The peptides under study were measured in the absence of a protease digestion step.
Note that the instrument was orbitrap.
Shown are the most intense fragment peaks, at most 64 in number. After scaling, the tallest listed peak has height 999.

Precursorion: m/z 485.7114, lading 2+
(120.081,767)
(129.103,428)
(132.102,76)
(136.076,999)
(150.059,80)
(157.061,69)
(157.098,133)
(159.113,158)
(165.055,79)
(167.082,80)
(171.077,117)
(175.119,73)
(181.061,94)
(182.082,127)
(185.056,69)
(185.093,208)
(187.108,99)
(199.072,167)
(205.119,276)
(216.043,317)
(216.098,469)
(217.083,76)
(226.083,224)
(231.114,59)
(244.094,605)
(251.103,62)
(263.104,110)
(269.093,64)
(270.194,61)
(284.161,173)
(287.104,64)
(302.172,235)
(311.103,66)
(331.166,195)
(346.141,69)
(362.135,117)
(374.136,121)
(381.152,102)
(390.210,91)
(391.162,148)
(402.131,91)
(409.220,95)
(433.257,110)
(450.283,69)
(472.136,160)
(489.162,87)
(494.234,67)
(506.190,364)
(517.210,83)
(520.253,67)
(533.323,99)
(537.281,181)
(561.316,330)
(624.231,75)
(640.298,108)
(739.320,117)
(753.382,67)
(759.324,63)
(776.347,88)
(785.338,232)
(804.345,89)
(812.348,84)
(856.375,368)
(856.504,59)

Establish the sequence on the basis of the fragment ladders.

The precursor sits at m/z 485.7114 with charge 2+, so the neutral mass is 969.408 Da.

With water plus a proton (19.018) as the starting point, the y ladder from the C-terminus reads:
y2 205.119: +186.101 = a gap that may be S + V (this step gives no order)
y3 302.172: +97.053 = P
y? 856.375: +554.203 = an unread stretch
What remains between the final y ion and the whole peptide (MH+)? 114.04 = N

b series, N-terminal end first, starting from the mass of a proton (1.007):
b2 244.094: +243.087 = a gap that may be D + Q, or E + N, or G + W (this step gives no order)
b3 391.162: +147.068 = F
b4 506.190: +115.028 = D

b 244.094 plus y 856.375 differs from the neutral mass plus two protons by 129.05 = E
b 506.190 plus y 302.172 differs from the neutral mass plus two protons by 163.06 = Y

From these steps alone: NEFDYP<186.101>.

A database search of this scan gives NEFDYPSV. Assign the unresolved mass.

186.101: SV, 186.100 by calculation
Calculated mass 969.408 Da; observed 969.408 Da.

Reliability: 99%
Peak labels: imm. F (120.081), imm. Y (136.076), internal PS-CO (157.098), internal PS-H2O (167.082), internal PS (185.093), y2-H2O (187.108), y2 (205.119), a2 (216.098), b2-H2O (226.083), b2 (244.094), internal FD (263.104), y3-H2O (284.161), y3 (302.172), b3-NH3 (374.136), b3 (391.162), b4-NH3 (489.162), b4 (506.190), y7 (856.375)